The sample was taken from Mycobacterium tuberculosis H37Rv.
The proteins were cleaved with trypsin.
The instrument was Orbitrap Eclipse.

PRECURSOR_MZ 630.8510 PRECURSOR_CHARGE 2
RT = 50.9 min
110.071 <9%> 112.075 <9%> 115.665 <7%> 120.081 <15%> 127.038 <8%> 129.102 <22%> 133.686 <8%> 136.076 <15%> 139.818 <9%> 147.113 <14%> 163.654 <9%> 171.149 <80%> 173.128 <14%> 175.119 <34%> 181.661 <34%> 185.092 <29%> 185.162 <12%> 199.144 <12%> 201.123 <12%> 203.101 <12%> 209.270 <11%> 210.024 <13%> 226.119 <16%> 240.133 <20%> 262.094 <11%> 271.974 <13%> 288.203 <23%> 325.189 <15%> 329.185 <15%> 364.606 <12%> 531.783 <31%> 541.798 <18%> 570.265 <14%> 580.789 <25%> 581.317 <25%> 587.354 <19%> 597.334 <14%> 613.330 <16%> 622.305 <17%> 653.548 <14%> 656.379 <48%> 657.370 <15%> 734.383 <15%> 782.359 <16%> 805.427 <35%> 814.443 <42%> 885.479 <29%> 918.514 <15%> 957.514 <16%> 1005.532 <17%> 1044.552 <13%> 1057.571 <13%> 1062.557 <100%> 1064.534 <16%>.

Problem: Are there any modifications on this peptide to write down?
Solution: No modifications to list.

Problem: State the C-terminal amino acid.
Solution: K = lysine.

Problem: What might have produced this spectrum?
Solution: VVGSLAHTTTFK
Estimated probability: 99%

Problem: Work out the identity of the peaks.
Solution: imm. H (110.071); imm. F (120.081); y(1)-H2O (129.102); y(1) (147.113); a(2) (171.149); b(2) (199.144); b(4)-H2O (325.189); y(10)++ (531.783); y(11)++ (581.317); y(6) (734.383); y(7) (805.427); y(8) (918.514); y(9) (1005.532); y(10)-H2O (1044.552); y(10) (1062.557)

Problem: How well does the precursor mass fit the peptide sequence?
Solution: Since the calculated m/z is 630.8510, the error works out to 0.0 ppm.

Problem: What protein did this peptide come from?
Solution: Medium/long-chain-fatty-acid--CoA ligase FadD6 (fadD6, O05307), residues 538 to 549.

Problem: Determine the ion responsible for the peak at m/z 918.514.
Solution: The m/z 918.514 peak is y(8), meaning the last 8 residues (LAHTTTFK), charge 1+.